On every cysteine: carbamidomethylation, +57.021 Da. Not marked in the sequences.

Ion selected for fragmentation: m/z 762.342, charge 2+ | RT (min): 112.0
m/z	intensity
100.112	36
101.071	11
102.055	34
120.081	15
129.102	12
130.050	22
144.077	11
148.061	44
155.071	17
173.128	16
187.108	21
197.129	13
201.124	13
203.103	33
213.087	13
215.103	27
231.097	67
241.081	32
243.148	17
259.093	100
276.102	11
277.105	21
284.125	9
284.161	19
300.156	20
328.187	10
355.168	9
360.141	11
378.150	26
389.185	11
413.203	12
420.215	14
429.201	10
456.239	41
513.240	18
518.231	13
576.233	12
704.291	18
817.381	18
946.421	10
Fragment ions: 101.071 -> imm. Q | 102.055 -> imm. E | 130.050 -> y1-H2O+ | 148.061 -> y1+ | 259.093 -> y2-H2O+ | 277.105 -> y2+ | 300.156 -> b3+ | 360.141 -> y3-H2O+ | 378.150 -> y3+ | 389.185 -> int M[Oxidation]QI | 429.201 -> b4+ | 518.231 -> int LEM[Oxidation]Q | 576.233 -> b5+ | 704.291 -> b6+ | 817.381 -> b7+ | 946.421 -> b8+
Possible sequences:
#1 ADLEM[Oxidation]QIESLTEE (very strong)
PTMs: oxidation on M5
Chemical formula: C62H102N14O28S
Theoretical neutral mass: 1522.6709 Da
Bond coverage: 9 of 12
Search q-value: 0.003
From protein: Keratin, type I cytoskeletal 10 (KRT10, P13645)
Position in protein: 267-279
Neutral mass: 1522.669 Da
Peptide ends: one end was not made by the enzyme

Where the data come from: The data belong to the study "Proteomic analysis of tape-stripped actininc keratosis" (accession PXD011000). The sample material stems from Homo sapiens. Tape-stripped stratum corneum; RapiGest extraction with sonication and heating, TCEP reduction, iodoacetamide alkylation, trypsin digestion, Oasis HLB desalting; label-free LC-MS/MS on Q Exactive. Conditions of this sample: material: skin stratum corneum (tape strip); clinical group: normal skin. The sample was digested using trypsin. Spectra were acquired by HCD fragmentation; the instrument was Q Exactive.